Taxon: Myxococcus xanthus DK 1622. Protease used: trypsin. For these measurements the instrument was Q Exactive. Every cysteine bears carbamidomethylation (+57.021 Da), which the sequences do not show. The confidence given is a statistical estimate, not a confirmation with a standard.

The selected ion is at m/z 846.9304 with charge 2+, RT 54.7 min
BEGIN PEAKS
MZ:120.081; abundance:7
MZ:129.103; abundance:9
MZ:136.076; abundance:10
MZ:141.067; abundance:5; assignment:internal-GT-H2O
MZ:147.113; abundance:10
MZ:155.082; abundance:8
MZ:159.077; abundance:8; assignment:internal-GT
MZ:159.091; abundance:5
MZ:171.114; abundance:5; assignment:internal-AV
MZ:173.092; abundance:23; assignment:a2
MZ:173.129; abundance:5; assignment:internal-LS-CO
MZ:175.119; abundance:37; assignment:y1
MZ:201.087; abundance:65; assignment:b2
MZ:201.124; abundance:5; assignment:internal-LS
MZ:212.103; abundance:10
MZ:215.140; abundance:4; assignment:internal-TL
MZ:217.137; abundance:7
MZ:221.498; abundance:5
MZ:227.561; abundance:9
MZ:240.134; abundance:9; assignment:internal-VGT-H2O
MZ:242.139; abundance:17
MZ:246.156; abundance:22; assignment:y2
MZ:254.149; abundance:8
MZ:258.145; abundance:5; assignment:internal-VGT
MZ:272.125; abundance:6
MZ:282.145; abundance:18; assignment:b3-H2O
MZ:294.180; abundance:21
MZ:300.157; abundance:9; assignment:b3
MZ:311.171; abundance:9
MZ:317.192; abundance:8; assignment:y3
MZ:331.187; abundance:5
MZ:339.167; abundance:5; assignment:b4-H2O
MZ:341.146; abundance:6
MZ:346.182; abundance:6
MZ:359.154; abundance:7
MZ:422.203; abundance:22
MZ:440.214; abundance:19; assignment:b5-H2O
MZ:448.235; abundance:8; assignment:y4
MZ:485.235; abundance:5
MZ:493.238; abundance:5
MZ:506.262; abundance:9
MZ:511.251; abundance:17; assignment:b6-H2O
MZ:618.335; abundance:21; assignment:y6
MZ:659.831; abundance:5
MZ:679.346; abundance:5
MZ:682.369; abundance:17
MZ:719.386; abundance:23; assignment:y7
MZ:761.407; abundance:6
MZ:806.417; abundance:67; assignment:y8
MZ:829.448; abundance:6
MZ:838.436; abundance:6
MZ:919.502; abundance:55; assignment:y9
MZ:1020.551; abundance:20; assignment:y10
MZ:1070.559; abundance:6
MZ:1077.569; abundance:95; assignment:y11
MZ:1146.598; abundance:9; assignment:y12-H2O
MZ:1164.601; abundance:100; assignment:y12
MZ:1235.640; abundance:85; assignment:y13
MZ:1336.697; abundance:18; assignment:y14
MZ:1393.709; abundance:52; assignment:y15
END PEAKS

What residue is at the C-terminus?
Arginine, symbol R.

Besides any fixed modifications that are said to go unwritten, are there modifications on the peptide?
No, none.

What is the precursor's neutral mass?
The neutral mass is 1691.846 Da, from (m/z − 1.00728) × 2.

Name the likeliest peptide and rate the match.
EAVGTASGTLSTGLMAAR
Probability: 99%

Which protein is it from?
Uncharacterized protein (MXAN_1177, Q1DD36), residues 140 to 157.